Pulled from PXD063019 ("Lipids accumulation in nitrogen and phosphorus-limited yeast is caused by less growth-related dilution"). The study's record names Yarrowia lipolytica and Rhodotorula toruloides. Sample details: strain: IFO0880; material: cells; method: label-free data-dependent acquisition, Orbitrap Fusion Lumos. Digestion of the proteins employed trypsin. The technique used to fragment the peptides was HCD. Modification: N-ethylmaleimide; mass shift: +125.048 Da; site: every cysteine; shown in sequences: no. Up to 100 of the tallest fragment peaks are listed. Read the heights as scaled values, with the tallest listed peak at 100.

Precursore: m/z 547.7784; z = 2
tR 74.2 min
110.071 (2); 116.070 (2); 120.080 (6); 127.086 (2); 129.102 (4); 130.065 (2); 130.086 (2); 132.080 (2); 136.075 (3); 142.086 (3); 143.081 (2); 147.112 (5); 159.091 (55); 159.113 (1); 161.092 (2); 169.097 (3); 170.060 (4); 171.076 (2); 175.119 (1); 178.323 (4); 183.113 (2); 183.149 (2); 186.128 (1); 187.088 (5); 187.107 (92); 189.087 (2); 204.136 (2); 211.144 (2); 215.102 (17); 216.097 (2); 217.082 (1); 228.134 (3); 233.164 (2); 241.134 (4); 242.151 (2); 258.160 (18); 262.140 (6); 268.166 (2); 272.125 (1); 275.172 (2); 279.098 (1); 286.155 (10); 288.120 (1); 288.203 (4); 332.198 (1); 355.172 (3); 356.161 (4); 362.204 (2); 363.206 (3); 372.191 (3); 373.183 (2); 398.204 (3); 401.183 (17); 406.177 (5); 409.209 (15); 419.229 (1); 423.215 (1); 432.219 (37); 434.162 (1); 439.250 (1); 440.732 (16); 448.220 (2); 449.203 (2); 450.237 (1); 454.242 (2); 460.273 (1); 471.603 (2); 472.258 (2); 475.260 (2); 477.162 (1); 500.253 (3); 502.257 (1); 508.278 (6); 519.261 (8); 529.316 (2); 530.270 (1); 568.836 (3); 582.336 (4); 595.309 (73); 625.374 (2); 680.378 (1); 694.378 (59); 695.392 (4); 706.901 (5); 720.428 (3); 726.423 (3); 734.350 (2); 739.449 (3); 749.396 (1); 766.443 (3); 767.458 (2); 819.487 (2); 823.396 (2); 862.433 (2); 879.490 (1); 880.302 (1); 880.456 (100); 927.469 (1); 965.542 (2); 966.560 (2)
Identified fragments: 120.080 -> F immonium, 129.102 -> y1-H2O+, 130.086 -> y1-NH3+, 147.112 -> y1+, 159.091 -> W immonium, 187.107 -> a2+, 215.102 -> b2+, 258.160 -> internal VW-CO, 262.140 -> y2+, 286.155 -> internal VW, 401.183 -> b3+, 409.209 -> y3+, 432.219 -> y7-NH3++, 440.732 -> y7++, 449.203 -> internal SVFD, 472.258 -> a4+, 500.253 -> b4+, 508.278 -> y4+, 595.309 -> y5+, 694.378 -> y6+, 880.456 -> y7+
Candidates, best first:
  DVWVSVFDK, 99%
Modified residues: none; Elemental formula: C52H75N11O15; Monoisotopic mass: 1093.5444 Da; Explained intensity: 75%; Observed mass: 1093.542 Da